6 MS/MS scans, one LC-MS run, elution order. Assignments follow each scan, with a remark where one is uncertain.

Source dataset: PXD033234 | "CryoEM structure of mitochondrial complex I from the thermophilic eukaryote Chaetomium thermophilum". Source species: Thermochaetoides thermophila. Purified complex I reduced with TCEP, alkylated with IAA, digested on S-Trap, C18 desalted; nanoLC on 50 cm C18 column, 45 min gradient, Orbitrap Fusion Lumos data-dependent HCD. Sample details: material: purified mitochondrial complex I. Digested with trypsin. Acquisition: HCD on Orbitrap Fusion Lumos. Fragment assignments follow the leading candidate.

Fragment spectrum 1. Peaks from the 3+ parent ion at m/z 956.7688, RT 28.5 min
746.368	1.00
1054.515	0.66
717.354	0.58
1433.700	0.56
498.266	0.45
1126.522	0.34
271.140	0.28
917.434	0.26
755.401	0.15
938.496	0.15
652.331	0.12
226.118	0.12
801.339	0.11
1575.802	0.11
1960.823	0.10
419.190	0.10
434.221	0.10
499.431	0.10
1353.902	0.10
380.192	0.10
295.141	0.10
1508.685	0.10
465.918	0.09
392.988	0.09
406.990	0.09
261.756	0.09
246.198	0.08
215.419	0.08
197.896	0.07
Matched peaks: 498.266 y4; 755.401 y6 +EK; 1054.515 y9 +PSD; 1433.700 y13; 717.354 y13++; 917.434 y17++; 1126.522 y21++; 271.140 b3 +NGV; 226.118 internal PQ; 380.192 internal PGPQ; 419.190 internal PYGT
Best hit: NGVN[Deamidated]GSSPYGTPDSTPGPQPSDEKPPER (high)
Elemental formula: C120H182N34O48
Matched intensity: 57%
Protein match: Putative exocyst complex component sec3 protein (CTHT_0043330, G0S8T7)
Residues: 319-346
Organism: Chaetomium thermophilum

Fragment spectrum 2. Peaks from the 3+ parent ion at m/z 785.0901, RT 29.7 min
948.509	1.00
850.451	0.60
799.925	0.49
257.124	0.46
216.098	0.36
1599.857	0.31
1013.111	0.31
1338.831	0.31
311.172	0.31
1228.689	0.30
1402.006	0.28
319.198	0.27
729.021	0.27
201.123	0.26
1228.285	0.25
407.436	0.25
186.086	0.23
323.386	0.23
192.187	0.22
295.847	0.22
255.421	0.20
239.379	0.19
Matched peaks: 319.198 y3 +ATK; 799.925 y15++; 850.451 y16++ +T; 948.509 y18++ +PV; 201.123 b2 +IS; 311.172 b3-H2O
Best hit: ISQQPVTPEQGQTVANNIKATK via the M+1 peak (low)

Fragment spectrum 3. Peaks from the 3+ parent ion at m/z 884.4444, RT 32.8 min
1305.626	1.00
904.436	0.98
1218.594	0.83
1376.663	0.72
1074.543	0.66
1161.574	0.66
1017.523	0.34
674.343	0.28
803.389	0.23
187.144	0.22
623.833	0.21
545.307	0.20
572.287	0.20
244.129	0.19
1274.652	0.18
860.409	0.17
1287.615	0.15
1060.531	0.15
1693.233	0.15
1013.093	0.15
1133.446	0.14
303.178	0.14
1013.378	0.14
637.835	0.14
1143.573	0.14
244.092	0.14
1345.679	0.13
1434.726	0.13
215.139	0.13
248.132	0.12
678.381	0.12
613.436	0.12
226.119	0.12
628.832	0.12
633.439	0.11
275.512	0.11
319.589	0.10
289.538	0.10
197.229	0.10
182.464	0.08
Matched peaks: 303.178 y2 +QR; 545.307 y4 +EI; 674.343 y5 +E; 803.389 y6 +E; 904.436 y7 +T; 1017.523 y8 +L; 1074.543 y9 +G; 1218.594 y11 +GS; 1305.626 y12 +S; 1376.663 y13 +A; 244.129 b2 +DK; 860.409 b8; 1060.531 b10 +SI; 1161.574 b11 +T; 1274.652 b12 +I; 637.835 b12++; 1287.615 y12-H2O; 226.119 b2-H2O; 1143.573 b11-H2O; 572.287 b11-H2O++; 628.832 b12-H2O++; 187.144 internal IT-CO; 215.139 internal IT; 244.092 internal DQ
Best hit: DKSTGKDQSITIASGSGLTEEEIQR via the M+1 peak (very high)
Elemental formula: C108H184N32O45
Matched intensity: 80%
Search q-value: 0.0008
Protein match: Iron-sulfur cluster biogenesis chaperone, mitochondrial (CTHT_0033740, G0S5V3)
Residues: 524-548
Organism: Chaetomium thermophilum

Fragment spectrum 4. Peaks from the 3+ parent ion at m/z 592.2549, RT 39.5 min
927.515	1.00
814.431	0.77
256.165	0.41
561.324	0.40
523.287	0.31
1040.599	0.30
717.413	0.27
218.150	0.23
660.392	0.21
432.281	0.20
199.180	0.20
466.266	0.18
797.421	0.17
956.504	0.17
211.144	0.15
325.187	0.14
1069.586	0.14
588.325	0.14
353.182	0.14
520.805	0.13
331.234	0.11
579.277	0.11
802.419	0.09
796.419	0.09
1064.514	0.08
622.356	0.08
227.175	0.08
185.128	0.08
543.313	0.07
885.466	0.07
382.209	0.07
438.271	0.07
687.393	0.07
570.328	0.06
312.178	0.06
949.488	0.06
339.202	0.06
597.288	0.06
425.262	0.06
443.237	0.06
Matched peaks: 312.178 y2 +HR; 425.262 y3 +I; 588.325 y4 +Y; 687.393 y5 +V; 802.419 y6 +D; 949.488 y7 +F; 1064.514 y8 +D
Best hit: N[Deamidated]AC[Carbamidomethyl]GSGYDFDVYIHR (high)
Elemental formula: C77H107N21O26S
Matched intensity: 8%
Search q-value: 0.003
Protein match: NADH dehydrogenase [ubiquinone] flavoprotein 1, mitochondrial (CTHT_0040970, G0SA46)
Residues: 211-225
Organism: Chaetomium thermophilum

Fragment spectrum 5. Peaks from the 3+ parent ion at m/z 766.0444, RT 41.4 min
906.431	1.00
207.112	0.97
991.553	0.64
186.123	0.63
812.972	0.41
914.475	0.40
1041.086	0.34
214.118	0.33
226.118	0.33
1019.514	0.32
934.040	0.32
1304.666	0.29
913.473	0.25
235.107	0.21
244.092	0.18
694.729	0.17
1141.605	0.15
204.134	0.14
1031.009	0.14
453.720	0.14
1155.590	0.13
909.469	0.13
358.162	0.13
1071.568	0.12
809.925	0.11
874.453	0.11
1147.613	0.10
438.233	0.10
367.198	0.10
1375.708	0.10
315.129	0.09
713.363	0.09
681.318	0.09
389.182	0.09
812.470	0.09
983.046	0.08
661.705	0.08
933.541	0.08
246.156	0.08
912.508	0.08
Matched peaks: 204.134 y2 +GK; 367.198 y3 +Y; 438.233 y4 +A; 681.318 y6 +NE; 906.431 y9 +PGA; 453.720 y9++; 1019.514 y10 +L; 1147.613 y11 +K; 1375.708 y13 +DL; 909.469 y17++; 1031.009 y19++ +NE; 235.107 b2 +SF; 186.123 y2-H2O; 207.112 a2; 226.118 internal PGA; 315.129 internal NEA; 358.162 internal LED
Best hit: SFNEAELEDLKLPGANEAYGK via the M+1 peak (very high)
Elemental formula: C101H155N25O36
Matched intensity: 51%
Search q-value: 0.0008
Protein match: Carboxypeptidase (CTHT_0026440, G0S6J5)
Residues: 492-512
Organism: Chaetomium thermophilum

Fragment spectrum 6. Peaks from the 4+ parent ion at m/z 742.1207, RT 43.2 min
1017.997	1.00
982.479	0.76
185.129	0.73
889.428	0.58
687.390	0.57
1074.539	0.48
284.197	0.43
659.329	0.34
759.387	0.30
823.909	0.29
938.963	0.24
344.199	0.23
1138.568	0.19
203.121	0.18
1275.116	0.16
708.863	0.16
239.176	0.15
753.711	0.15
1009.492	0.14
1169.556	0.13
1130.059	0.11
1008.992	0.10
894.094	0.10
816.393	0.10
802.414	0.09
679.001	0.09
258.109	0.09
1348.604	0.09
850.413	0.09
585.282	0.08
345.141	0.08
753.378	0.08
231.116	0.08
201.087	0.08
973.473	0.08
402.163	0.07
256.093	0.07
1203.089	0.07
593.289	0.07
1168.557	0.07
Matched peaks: 687.390 y6; 344.199 y6++; 802.414 y7 +N[Deamidated]; 659.329 y13++; 708.863 y14++ +V; 759.387 y15++ +T; 823.909 y16++ +E; 889.428 y17++ +M; 593.289 y17+++; 938.963 y18++ +V; 982.479 y19++ +S; 1017.997 y20++ +A; 679.001 y20+++; 1074.539 y21++ +L; 1138.568 y22++ +Q; 1203.089 y23++ +E; 1275.116 y25++ +GS; 850.413 y25+++; 894.094 y26+++ +M; 185.129 b2 +IA; 284.197 b3 +V; 816.393 b8; 973.473 y19-H2O++; 1008.992 y20-H2O++; 1009.492 y20-NH3++; 1130.059 y22-NH3++; 203.121 internal VM-CO; 231.116 internal VM; 258.109 internal EQ; 345.141 internal SEQ; 402.163 internal GSEQ
Best hit: IAVMGSEQLASVMETVGSGKGEN[Deamidated]GGLRER via the M+2 peak (moderate)